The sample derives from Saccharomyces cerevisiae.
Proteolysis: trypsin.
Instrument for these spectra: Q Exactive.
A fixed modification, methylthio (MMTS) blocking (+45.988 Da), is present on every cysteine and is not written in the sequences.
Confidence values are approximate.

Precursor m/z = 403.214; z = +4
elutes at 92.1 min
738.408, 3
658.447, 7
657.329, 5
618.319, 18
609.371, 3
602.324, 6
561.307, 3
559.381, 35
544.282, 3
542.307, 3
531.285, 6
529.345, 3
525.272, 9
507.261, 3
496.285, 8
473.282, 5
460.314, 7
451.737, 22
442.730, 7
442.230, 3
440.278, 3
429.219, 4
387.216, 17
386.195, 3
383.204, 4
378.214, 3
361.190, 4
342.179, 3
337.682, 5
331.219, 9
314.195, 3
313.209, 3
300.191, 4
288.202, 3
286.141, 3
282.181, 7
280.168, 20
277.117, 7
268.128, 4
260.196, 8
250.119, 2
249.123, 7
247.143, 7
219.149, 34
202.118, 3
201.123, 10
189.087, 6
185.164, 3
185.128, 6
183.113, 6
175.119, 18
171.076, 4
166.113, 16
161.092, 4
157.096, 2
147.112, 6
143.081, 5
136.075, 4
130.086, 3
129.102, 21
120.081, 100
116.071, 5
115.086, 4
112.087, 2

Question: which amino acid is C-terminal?
The residue is arginine (R).

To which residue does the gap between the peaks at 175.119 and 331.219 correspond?
Observed 156.100, residue mass 156.101, matched to arginine (R).

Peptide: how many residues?
Peptide length = 13 residues.

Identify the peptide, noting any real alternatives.
1. FKPSTFEVDLDRR (prob. 99%)

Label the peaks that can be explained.
112.087 is immonium R-17, 120.081 is immonium F, 161.092 is internal ST-28, 166.113 is y2^2+, 171.076 is internal ST-18, 175.119 is y1, 189.087 is internal ST, 249.123 is internal TF, 268.128 is internal PST-18, 277.117 is internal FE, 280.168 is y4^2+, 286.141 is internal PST, 313.209 is y2-18, 314.195 is y2-17, 331.219 is y2, 337.682 is y5^2+, 378.214 is y6-18^2+, 387.216 is y6^2+, 429.219 is y3-17, 442.730 is y7-18^2+, 451.737 is y7^2+, 525.272 is y8^2+, 542.307 is y4-17, 561.307 is b5, 657.329 is y5-17

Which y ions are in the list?
y1, y2, y4, y5, y6, y7 and y8.

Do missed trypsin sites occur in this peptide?
Count: 1. Location: after R12.

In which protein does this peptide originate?
E3 ubiquitin-protein ligase PEP5 (PEP5, P12868), residues 594 to 606.